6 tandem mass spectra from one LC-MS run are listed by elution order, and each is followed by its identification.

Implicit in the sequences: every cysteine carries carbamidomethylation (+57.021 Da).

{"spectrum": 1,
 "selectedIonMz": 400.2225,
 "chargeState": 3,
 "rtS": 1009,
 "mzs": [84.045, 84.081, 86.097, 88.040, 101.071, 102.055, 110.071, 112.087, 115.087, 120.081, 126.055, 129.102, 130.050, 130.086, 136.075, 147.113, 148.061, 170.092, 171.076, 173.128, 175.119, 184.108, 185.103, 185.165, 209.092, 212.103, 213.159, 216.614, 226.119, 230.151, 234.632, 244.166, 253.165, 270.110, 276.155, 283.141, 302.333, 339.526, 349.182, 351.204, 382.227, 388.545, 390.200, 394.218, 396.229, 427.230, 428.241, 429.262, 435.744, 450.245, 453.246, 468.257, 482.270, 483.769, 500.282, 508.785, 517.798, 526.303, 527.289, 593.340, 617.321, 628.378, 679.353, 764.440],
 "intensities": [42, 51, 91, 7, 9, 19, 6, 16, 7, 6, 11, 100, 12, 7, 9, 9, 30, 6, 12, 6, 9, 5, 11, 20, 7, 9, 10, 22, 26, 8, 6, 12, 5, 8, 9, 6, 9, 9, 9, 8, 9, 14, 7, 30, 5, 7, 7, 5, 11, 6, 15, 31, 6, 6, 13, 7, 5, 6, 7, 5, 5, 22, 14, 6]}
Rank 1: QSLRPNLNKE
P(correct): 0.99
Monoisotopic mass: 1197.6466 Da | Share of listed intensity explained: 46% | Organism: Giardia duodenalis
Marked peaks: 84.045 is imm(E-H2O), 84.081 is imm(K-NH3), 86.097 is imm(L/I), 101.071 is a1, 102.055 is imm(E), 112.087 is imm(R-NH3), 130.050 is y1-H2O, 148.061 is y1, 234.632 is b4-NH3 2+, 276.155 is y2, 349.182 is y6-NH3 2+, 390.200 is y3, 394.218 is precursor-H2O 3+, 396.229 is b7-H2O 2+, 427.230 is y7-NH3 2+, 435.744 is y7 2+, 468.257 is b4-NH3, 483.769 is y8-NH3 2+, 526.303 is b9 2+, 527.289 is y9-NH3 2+, 617.321 is y5, 679.353 is b6-NH3

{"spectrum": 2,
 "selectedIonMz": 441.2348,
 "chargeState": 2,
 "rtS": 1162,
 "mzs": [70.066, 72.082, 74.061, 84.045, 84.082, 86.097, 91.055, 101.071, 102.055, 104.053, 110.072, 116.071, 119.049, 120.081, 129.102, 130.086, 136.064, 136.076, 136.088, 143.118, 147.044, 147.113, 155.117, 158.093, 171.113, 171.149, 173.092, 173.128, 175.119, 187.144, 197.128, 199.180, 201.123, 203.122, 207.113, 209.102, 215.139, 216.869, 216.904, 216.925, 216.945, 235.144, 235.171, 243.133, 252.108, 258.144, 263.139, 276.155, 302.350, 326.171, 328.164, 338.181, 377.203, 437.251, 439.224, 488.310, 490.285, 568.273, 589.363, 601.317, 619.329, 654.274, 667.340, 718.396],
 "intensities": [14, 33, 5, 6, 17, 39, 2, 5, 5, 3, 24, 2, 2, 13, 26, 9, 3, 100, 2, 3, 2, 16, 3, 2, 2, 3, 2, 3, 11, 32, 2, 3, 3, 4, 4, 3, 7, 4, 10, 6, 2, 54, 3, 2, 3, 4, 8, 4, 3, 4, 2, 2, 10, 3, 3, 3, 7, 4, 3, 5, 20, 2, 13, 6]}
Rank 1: YVELTEK
P(correct): 0.99
Monoisotopic mass: 880.4542 Da | Share of listed intensity explained: 69%
Marked peaks: 72.082 is imm(V), 74.061 is imm(T), 84.045 is imm(E-H2O), 84.082 is imm(K-NH3), 86.097 is imm(L/I), 102.055 is imm(E), 129.102 is y1-H2O, 130.086 is y1-NH3, 136.076 is imm(Y), 147.113 is y1, 187.144 is LT-CO internal, 197.128 is LT-H2O internal, 215.139 is LT internal, 235.144 is a2, 243.133 is EL internal, 258.144 is y2-H2O, 263.139 is b2, 276.155 is y2, 377.203 is y3, 490.285 is y4, 601.317 is y5-H2O, 619.329 is y5, 718.396 is y6

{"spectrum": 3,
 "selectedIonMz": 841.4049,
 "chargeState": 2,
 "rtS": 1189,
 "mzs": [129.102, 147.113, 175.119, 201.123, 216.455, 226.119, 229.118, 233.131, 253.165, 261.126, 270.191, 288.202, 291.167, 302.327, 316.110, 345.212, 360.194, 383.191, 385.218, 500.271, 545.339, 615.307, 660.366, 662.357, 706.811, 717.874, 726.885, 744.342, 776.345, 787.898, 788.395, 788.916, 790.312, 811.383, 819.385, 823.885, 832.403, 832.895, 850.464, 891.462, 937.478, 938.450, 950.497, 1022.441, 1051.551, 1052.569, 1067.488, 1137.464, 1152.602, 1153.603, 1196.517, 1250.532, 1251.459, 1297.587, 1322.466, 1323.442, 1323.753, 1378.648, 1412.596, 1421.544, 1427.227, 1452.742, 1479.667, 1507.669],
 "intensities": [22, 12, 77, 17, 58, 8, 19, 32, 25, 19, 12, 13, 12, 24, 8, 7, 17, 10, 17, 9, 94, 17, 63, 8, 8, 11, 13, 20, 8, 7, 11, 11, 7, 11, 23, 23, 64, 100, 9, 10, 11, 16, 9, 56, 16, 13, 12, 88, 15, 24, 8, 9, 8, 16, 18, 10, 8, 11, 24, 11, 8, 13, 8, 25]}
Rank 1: LRDTEEYDDLKER
P(correct): 0.99
Monoisotopic mass: 1680.7955 Da | Share of listed intensity explained: 58%
Marked peaks: 175.119 is y1, 201.123 is DL-CO internal, 229.118 is DL internal, 253.165 is b2-NH3, 270.191 is b2, 385.218 is b3, 545.339 is y4, 615.307 is b5, 660.366 is y5, 706.811 is y11 2+, 744.342 is b6, 776.345 is y12-NH3 2+, 832.403 is precursor-H2O 2+, 832.895 is precursor-NH3 2+, 938.450 is y7, 1022.441 is b8, 1067.488 is y8, 1137.464 is b9, 1250.532 is b10, 1297.587 is y10, 1378.648 is b11, 1412.596 is y11, 1507.669 is b12

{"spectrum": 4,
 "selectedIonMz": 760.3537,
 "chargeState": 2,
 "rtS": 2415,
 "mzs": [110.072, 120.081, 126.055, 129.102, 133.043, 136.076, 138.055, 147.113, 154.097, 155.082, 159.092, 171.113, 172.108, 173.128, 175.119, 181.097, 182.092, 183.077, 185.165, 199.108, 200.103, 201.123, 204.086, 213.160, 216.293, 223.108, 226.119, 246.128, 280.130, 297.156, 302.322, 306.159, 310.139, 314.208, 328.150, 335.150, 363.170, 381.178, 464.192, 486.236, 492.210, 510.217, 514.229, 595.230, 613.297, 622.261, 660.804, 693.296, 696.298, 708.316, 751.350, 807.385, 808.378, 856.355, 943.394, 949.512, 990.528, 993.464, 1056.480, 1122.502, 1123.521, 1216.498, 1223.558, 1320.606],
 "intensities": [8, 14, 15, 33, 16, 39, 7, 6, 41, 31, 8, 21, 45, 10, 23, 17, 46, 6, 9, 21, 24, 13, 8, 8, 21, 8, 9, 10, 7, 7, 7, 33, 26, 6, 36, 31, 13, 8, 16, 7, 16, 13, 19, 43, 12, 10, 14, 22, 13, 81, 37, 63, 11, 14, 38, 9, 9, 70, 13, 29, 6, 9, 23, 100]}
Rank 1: QAPTEWVIMECR
P(correct): 0.99
Monoisotopic mass: 1518.6959 Da | Share of listed intensity explained: 64% | Organism: Giardia duodenalis
Marked peaks: 133.043 is imm(C(cam)), 159.092 is imm(W), 171.113 is PT-CO internal, 172.108 is a2, 175.119 is y1, 181.097 is PT-H2O internal, 182.092 is b2-H2O, 183.077 is b2-NH3, 185.165 is VI-CO internal, 199.108 is PT internal, 200.103 is b2, 213.160 is VI internal, 280.130 is b3-NH3, 297.156 is b3, 310.139 is PTE-H2O internal, 328.150 is PTE internal, 335.150 is y2, 381.178 is b4-NH3, 464.192 is y3, 510.217 is b5-NH3, 514.229 is PTEW internal, 595.230 is y4, 613.297 is PTEWV internal, 660.804 is y10 2+, 696.298 is b6-NH3, 708.316 is y5, 751.350 is precursor-H2O 2+, 807.385 is y6, 993.464 is y7, 1122.502 is y8, 1223.558 is y9, 1320.606 is y10

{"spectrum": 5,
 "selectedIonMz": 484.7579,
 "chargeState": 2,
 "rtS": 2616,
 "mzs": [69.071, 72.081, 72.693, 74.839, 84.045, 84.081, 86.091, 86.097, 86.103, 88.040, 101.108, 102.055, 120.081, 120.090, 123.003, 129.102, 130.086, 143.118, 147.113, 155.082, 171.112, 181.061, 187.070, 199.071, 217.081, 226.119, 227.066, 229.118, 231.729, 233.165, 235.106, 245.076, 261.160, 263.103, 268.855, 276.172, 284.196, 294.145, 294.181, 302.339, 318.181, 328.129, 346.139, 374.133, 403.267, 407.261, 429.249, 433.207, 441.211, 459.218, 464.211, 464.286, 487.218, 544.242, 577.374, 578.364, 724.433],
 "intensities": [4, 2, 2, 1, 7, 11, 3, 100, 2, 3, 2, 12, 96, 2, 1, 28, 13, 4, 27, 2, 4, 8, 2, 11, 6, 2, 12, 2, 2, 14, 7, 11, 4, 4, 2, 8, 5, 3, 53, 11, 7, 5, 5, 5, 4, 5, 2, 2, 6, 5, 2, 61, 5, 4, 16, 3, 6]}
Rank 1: EDFIGIFK
P(correct): 0.99
Monoisotopic mass: 967.5015 Da | Share of listed intensity explained: 85% | Organism: Giardia duodenalis
Marked peaks: 84.045 is imm(E-H2O), 84.081 is imm(K-NH3), 86.097 is imm(L/I), 88.040 is imm(D), 101.108 is imm(K), 102.055 is a1, 120.081 is imm(F), 129.102 is y1-H2O, 130.086 is y1-NH3, 143.118 is IG-CO internal, 147.113 is y1, 171.112 is IG internal, 217.081 is a2, 227.066 is b2-H2O, 233.165 is FI-CO internal, 235.106 is DF-CO internal, 245.076 is b2, 261.160 is FI internal, 263.103 is DF internal, 276.172 is y2-H2O, 284.196 is IGI internal, 294.181 is y2, 318.181 is FIG internal, 374.133 is b3-H2O, 407.261 is y3, 433.207 is DFIG internal, 464.286 is y4, 487.218 is b4-H2O, 544.242 is b5-H2O, 577.374 is y5, 724.433 is y6

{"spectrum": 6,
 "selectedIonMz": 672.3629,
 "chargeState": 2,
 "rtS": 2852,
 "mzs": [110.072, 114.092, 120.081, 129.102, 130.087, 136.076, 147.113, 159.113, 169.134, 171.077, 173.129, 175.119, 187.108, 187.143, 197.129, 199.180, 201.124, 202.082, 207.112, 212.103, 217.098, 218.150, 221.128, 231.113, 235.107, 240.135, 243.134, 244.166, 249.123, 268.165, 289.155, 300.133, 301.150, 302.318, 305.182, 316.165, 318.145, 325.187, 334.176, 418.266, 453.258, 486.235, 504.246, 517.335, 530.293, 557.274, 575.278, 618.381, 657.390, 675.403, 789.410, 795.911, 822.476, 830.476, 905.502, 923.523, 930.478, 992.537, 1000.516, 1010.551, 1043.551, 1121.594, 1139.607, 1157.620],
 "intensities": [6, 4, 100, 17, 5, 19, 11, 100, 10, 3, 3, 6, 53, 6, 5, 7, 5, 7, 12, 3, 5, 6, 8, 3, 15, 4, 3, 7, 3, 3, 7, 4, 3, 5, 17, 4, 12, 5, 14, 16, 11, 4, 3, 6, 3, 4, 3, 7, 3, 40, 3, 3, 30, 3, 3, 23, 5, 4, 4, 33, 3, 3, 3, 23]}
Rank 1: SVFSTFGTVLSAK
P(correct): 0.99
Monoisotopic mass: 1342.7133 Da | Share of listed intensity explained: 78%
Marked peaks: 120.081 is imm(F), 129.102 is y1-H2O, 130.087 is y1-NH3, 147.113 is y1, 159.113 is a2, 187.108 is b2, 201.124 is y2-NH3, 207.112 is FS-CO internal, 217.098 is FS-H2O internal, 218.150 is y2, 221.128 is TF-CO internal, 231.113 is TF-H2O internal, 235.107 is FS internal, 249.123 is TF internal, 305.182 is y3, 316.165 is b3-H2O, 334.176 is b3, 418.266 is y4, 453.258 is y9-H2O 2+, 504.246 is b5-H2O, 517.335 is y5, 618.381 is y6, 657.390 is y7-H2O, 675.403 is y7, 822.476 is y8, 905.502 is y9-H2O, 923.523 is y9, 992.537 is y10-H2O, 1010.551 is y10, 1139.607 is y11-H2O, 1157.620 is y11

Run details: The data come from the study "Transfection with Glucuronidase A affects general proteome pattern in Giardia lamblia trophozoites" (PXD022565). The sample material stems from Giardia duodenalis assemblage B. The study tests how stable transfection with a plasmid expressing a foreign gene (E. coli glucuronidase A, GusA, with a puromycin resistance marker) changes the whole proteome of Giardia lamblia WBC6 trophozoites. Untransfected and GusA-transfected trophozoites were compared by label-free shotgun proteomics with three biological replicates each and three repeat injections. Proteolysis: trypsin. The mass spectrometer used was Q Exactive HF, with HCD as the fragmentation method.